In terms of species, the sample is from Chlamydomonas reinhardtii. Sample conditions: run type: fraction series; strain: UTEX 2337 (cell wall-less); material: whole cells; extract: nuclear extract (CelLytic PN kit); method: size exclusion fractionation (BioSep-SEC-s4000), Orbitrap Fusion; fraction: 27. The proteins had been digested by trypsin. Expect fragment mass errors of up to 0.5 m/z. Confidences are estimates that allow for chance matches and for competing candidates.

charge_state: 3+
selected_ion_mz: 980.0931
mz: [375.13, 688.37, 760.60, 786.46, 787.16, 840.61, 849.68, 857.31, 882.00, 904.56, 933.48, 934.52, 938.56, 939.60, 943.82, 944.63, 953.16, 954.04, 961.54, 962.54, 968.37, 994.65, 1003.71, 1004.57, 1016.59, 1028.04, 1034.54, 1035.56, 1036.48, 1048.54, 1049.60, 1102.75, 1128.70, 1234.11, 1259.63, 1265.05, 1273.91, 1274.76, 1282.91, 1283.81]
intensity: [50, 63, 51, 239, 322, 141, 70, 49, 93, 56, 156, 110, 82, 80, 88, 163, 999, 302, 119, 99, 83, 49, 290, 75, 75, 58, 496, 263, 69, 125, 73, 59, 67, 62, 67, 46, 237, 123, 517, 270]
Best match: C(cam)TLPPGGSYTPGAC(cam)GDGGGQSGTDGSGGSPVK
P(correct): 90%
PTMs: carbamidomethylation on C1 and carbamidomethylation on C14; Chemical formula: C118H184N36O48S2; Precursor error: +2.4 ppm; Source protein: Kazal-like domain-containing protein (CHLRE_14g632450v5, A0A2K3CYT0); Position in protein: 659-690; Taxon: Chlamydomonas reinhardtii; Observed mass: 2937.257 Da; Stretches of unproven order: C1-L3, P5-G7, S8-Y9, P11-A13, G15-G19, G22-D24, G25-K32
Peak identities:
375.13 b3
688.37 y8
760.60 y18(2+)
786.46 y9-17
787.16 b16-18(2+)
840.61 y19(2+)
882.00 b19(2+)
933.48 b9
934.52 b9 iso1
953.16 y22(2+)
961.54 y11
994.65 y23-18(2+)
1003.71 y23(2+)
1016.59 b10-18
1034.54 b10
1035.56 b10 iso1
1048.54 y12
1049.60 y12 iso1
1128.70 y25(2+)
1234.11 y28(2+)
1259.63 b13
1282.91 y29(2+)